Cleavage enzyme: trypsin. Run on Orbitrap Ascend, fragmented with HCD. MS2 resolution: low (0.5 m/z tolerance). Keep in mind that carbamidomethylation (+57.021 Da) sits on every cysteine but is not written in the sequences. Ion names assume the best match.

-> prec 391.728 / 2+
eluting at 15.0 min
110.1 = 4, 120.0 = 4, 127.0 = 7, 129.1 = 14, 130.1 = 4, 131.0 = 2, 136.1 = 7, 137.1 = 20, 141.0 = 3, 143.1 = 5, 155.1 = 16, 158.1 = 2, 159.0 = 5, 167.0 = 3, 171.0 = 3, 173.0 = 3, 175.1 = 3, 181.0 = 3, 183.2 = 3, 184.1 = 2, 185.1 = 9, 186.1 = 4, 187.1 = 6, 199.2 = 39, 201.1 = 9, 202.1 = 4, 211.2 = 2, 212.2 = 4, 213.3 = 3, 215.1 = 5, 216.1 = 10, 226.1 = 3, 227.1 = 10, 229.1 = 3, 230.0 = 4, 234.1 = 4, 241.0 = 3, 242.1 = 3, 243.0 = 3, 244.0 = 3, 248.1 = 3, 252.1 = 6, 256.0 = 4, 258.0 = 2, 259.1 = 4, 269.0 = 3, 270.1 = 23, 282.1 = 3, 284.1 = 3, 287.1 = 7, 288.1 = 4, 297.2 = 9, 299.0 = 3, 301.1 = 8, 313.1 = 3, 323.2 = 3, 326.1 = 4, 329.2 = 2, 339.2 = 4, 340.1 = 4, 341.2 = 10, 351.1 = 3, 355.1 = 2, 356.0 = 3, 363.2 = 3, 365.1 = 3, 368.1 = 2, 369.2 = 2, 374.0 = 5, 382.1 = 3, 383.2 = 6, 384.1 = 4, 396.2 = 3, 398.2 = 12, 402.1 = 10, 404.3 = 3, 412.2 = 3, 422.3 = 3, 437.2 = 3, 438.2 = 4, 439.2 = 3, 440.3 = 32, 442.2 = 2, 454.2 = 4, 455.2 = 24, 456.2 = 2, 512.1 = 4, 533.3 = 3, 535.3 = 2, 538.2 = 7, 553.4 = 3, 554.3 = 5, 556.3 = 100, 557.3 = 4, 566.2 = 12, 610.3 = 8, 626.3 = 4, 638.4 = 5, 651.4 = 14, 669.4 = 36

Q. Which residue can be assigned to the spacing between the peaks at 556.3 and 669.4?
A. The spacing of 113.1 matches leucine or isoleucine (L/I), whose residue mass is 113.1.

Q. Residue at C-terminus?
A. K, lysine.

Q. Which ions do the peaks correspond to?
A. 155.1 y1; 270.1 y2; 341.2 y3; 398.2 y4; 455.2 y5; 556.3 y6; 669.4 y7; 227.1 b2; 442.2 b5; 137.1 y1-H2O; 323.2 y3-H2O; 538.2 y6-H2O; 651.4 y7-H2O; 610.3 b7-H2O; 199.2 a2; 456.2 y5 M+1; 557.3 y6 M+1

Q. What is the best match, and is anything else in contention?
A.
- ILTGGADK(+8.01), probability 0.99

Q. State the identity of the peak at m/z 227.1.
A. Ion b2 is the peak at m/z 227.1: the first 2 residues (IL), charge 1+.

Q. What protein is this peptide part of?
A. Pre-mRNA-processing factor 19 (PRPF19, Q9UMS4), residues 237 to 244.

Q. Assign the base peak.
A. Peak m/z 556.3 -> y6: the last 6 residues (TGGADK), charge 1+.

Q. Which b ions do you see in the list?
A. b2 and b5.